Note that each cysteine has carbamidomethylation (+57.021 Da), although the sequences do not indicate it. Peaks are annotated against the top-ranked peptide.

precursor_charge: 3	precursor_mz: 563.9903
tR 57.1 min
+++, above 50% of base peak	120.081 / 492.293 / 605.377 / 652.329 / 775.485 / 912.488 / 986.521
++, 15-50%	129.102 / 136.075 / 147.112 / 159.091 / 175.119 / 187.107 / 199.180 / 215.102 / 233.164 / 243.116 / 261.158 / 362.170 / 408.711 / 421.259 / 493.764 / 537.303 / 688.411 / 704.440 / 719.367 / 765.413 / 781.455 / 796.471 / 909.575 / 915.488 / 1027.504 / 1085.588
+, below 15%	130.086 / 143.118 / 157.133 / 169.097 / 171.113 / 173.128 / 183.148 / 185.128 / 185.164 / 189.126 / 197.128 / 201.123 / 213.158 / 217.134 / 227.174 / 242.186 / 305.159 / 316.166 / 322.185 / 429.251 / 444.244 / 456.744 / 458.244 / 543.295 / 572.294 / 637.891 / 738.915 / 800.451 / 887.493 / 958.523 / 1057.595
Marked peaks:
- 175.119: y1
- 322.185: y2
- 421.259: y3
- 492.293: y4
- 605.377: y5
- 704.440: y6
- 775.485: y7
- 637.891: y11++
- 688.411: y12++
- 781.455: y13++
- 572.294: b5
- 719.367: b6
- 408.711: b7++
- 915.488: b8
- 458.244: b8++
- 986.521: b9
- 493.764: b9++
- 1085.588: b10
- 543.295: b10++
- 305.159: y2-NH3
- 887.493: a8
- 958.523: a9
- 1057.595: a10
- 143.118: internal-VA-CO
- 157.133: internal-LA-CO
- 171.113: internal-VA
- 185.128: internal-LA
- 185.164: internal-VL-CO
- 197.128: internal-PV
- 213.158: internal-VL
- 120.081: immonium F
- 159.091: immonium W
Assignment: GAWTRFPVAVLAVFR (prob. 0.99)
Modified residues: none | Theoretical neutral mass: 1688.9515 Da | Mass error: -1.4 ppm | Backbone bonds with an ion: 13 of 14 | Observed mass: 1688.949 Da | Order not fixed by the main ion series: G1-A2

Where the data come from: Recorded for this sample: run type: standard. Fragmentation by HCD. Source: synthetic peptides.